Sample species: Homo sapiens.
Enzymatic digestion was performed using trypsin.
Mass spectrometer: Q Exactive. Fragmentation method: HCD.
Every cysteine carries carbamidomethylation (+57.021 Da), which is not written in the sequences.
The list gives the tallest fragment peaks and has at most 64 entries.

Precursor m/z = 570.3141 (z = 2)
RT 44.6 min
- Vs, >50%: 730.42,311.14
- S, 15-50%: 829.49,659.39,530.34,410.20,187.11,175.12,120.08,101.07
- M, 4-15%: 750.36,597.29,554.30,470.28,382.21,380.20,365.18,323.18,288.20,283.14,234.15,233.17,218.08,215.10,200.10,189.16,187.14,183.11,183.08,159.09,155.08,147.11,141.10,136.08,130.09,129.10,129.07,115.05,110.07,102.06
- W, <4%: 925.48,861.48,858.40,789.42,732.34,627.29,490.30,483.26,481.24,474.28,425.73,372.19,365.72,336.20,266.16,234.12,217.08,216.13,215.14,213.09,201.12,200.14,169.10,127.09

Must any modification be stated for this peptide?
Yes, specifically cyclisation to pyroglutamate on the N-terminus and a diglycine remnant of ubiquitin on K7.

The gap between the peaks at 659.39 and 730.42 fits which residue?
Taking the difference yields 71.03, in agreement with alanine (A), residue mass 71.04.

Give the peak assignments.
* 311.14 = b3
* 730.42 = y5
* 659.39 = y4
* 175.12 = y1
* 829.49 = y6
* 101.07 = imm. Q
* 410.20 = b4
* 530.34 = y3
* 382.21 = a4
* 183.08 = b2
* 200.10 = int AQ
* 288.20 = y2
* 283.14 = a3
* 155.08 = a2
* 470.28 = y7-H2O++
* 102.06 = imm. E
* 481.24 = b5
* 365.72 = y5++
* 372.19 = int EK(+114.04)

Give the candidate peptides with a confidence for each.
(-17.03)-QAQVAEK(+114.04)LR, probability 99%

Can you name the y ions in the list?
y1, y2, y3, y4, y5 and y6.